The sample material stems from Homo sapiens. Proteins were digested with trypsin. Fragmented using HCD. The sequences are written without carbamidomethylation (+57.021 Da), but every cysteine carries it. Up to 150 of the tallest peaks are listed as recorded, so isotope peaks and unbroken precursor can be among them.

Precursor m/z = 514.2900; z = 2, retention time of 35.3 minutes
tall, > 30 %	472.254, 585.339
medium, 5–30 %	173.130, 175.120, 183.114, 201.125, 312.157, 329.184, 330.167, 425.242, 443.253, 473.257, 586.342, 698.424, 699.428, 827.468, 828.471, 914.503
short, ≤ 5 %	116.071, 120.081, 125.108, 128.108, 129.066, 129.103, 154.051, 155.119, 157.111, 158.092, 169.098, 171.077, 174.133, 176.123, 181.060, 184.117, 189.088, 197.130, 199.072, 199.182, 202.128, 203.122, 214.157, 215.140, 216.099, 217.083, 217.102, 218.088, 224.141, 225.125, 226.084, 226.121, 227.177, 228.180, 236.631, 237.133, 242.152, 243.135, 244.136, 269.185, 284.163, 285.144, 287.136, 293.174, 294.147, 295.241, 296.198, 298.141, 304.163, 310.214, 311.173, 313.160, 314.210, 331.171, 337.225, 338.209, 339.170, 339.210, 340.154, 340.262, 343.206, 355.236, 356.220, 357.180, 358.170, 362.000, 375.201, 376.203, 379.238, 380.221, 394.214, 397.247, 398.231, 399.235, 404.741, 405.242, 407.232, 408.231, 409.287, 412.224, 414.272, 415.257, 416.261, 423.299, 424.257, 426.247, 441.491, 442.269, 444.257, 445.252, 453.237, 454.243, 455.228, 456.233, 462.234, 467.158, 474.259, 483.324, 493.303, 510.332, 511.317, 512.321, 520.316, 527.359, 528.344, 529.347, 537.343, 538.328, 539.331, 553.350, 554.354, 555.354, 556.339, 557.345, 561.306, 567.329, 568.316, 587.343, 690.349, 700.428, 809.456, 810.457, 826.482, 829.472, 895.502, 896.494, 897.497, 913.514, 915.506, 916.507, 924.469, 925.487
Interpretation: LSQ[Deamidated]LLPAER
Match probability: 0.80
Other possibilities: LSQLLPAER selected as M+1 (0.10)
Neutral mass: 1026.565 Da
Assigned peaks, taking the likeliest candidate: 157.111: y1-H2O; 158.092: y1-NH3; 169.098: PA internal; 173.130: a2; 174.133: a2 isotope; 175.120: y1; 176.123: y1 isotope; 183.114: b2-H2O; 184.117: b2-H2O isotope; 189.088: SQ[Deamidated]-CO internal; 199.072: SQ[Deamidated]-H2O internal; 199.182: LL-CO internal; 201.125: b2; 202.128: b2 isotope; 215.140: Q[Deamidated]L-CO internal; 217.083: SQ[Deamidated] internal; 218.088: SQ[Deamidated] internal isotope; 227.177: LL internal; 228.180: LL internal isotope; 236.631: y4++; 237.133: y4++ isotope; 243.135: Q[Deamidated]L internal; 244.136: Q[Deamidated]L internal isotope; 287.136: y2-NH3; 293.174: y5++; 298.141: PAE internal; 304.163: y2; 312.157: b3-H2O; 313.160: b3-H2O isotope; 330.167: b3; 331.171: b3 isotope; 356.220: Q[Deamidated]LL internal; 375.201: y3; 376.203: y3 isotope; 415.257: a4; 416.261: a4 isotope; 425.242: b4-H2O; 426.247: b4-H2O isotope; 443.253: b4; 444.257: b4 isotope; 454.243: y4-H2O; 455.228: y4-NH3; 456.233: y4-NH3 isotope; 472.254: y4; 473.257: y4 isotope; 474.259: y4 2nd isotope; 528.344: a5; 529.347: a5 isotope; 538.328: b5-H2O; 539.331: b5-H2O isotope; 556.339: b5; 557.345: b5 isotope; 567.329: y5-H2O; 568.316: y5-NH3; 585.339: y5; 586.342: y5 isotope; 587.343: y5 2nd isotope; 698.424: y6; 699.428: y6 isotope; 700.428: y6 2nd isotope; 809.456: y7-H2O; 810.457: y7-H2O isotope; 827.468: y7; 828.471: y7 isotope; 829.472: y7 2nd isotope; 896.494: y8-H2O; 897.497: y8-H2O isotope; 914.503: y8; 915.506: y8 isotope; 916.507: y8 2nd isotope